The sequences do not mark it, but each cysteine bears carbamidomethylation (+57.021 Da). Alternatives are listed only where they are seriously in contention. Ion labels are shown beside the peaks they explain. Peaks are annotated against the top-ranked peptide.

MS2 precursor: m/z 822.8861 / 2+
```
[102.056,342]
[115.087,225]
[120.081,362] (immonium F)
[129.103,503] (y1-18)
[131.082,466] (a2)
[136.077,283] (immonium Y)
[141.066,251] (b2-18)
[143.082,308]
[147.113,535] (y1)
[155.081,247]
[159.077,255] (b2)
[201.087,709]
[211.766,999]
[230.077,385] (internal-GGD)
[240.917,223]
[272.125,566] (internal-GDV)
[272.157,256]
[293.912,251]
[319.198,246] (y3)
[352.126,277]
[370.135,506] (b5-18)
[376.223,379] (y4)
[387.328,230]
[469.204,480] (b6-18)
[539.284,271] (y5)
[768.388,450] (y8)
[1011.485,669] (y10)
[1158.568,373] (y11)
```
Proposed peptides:
* GTGGDVFGWGTAYGTAK (confidence 99%)
Mods: none | Chemical formula: C74H105N19O24 | Monoisotopic mass: 1643.7580 Da | Bonds covered: 8 of 16 | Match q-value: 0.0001 | Protein: 4Fe-4S dicluster domain-containing protein (fdhB1, Q0K7K9) | Species: Cupriavidus necator

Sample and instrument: Species sampled: Cupriavidus necator H16. Sample details: strain: Re2058/pCB113 (derived from H16); material: promoter pull-down eluate from crude protein extract; medium: mineral salts medium with canola oil and urea; treatment: promoter DNA pull-down. Peptides were produced with trypsin as the protease. Tandem mass spectra were obtained on Q Exactive HF. Processing: isotope clusters collapsed and converted to charge 1; other peaks left as measured.